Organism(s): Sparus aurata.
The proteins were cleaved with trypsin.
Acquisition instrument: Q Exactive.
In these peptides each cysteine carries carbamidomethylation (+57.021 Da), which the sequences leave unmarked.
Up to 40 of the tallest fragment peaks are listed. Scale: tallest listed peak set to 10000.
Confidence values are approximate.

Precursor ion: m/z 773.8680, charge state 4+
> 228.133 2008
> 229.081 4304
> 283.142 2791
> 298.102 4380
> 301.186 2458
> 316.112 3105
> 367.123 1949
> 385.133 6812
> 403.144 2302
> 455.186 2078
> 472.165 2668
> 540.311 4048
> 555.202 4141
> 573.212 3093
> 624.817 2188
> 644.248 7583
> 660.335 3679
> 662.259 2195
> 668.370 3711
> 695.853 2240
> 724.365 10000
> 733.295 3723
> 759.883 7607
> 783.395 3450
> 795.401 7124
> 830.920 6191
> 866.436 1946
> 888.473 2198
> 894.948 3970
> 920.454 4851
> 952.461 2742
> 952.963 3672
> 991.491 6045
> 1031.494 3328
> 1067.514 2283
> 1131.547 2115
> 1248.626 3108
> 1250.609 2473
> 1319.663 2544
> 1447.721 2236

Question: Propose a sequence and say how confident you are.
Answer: [+42.0106]-ADSSSTAAVGAAGTDGAAAAGAAGTVAHDGAPAAGPK
Reliability: very high, 99%
Also possible: none

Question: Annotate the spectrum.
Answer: 228.133 -> int. AVG, 229.081 -> b2, 298.102 -> b3-H2O, 301.186 -> y3, 316.112 -> b3, 385.133 -> b4-H2O, 403.144 -> b4, 472.165 -> b5-H2O, 540.311 -> y6, 573.212 -> b6-H2O, 624.817 -> y14(2+), 644.248 -> b7-H2O, 660.335 -> y15(2+), 662.259 -> b7, 668.370 -> y8, 695.853 -> y16(2+), 724.365 -> y17(2+), 733.295 -> b8, 759.883 -> y18(2+), 783.395 -> y9, 795.401 -> y19(2+), 830.920 -> y20(2+), 866.436 -> y21(2+), 894.948 -> y22(2+), 920.454 -> y10, 952.461 -> y23(2+), 952.963 -> y23(2+)+i, 991.491 -> y11, 1031.494 -> y25(2+), 1248.626 -> y14, 1319.663 -> y15, 1447.721 -> y17

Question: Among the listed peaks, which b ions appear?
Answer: b2, b3, b4, b7 and b8.

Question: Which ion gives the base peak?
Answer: What appears at m/z 724.365 is y17(2+), namely the last 17 residues (GAAGTVAHDGAPAAGPK), charge 2+.

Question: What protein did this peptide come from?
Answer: Mitogen-activated protein kinase (MAPK3, A0A671UCI2), residues 2 to 38.